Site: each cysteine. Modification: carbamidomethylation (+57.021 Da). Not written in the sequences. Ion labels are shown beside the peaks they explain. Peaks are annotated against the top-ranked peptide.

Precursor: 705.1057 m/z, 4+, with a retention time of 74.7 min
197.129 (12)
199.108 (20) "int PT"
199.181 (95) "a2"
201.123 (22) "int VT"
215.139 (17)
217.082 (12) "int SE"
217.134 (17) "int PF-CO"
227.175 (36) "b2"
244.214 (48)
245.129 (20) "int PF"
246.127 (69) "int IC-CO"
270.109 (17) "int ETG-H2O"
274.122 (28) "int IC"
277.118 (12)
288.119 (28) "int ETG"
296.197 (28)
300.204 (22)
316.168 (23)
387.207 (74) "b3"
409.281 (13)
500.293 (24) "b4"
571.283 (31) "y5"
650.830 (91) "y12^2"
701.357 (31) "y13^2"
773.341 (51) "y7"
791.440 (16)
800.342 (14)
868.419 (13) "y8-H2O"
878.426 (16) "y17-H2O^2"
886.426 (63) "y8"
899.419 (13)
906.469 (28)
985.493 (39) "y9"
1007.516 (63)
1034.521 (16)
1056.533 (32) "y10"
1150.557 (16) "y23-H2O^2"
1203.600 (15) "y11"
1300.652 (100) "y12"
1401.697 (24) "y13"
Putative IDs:
  LICIPTTSGTGSEVTPFAVISDHETGK 90%
PTMs: only the fixed ones; Elemental formula: C122H197N31O43S; Theoretical neutral mass: 2816.3902 Da; Mass error: +1.2 ppm; Explained intensity: 75%; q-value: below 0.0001; Observed mass: 2816.394 Da; Order not shown by the fragments: P5-V14, S21-D22, H23-K27

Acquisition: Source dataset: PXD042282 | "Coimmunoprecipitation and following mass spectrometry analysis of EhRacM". In terms of species, the sample is from Entamoeba histolytica HM-1:IMSS. Sample conditions: strain: HM-1:IMSS; material: trophozoites; genotype: HA-EhRacM overexpression; treatment: DSP crosslinking; medium: BIS medium; extract: anti-HA co-immunoprecipitation eluate. Proteins were cut into peptides with trypsin. Instrument: Orbitrap Fusion Lumos.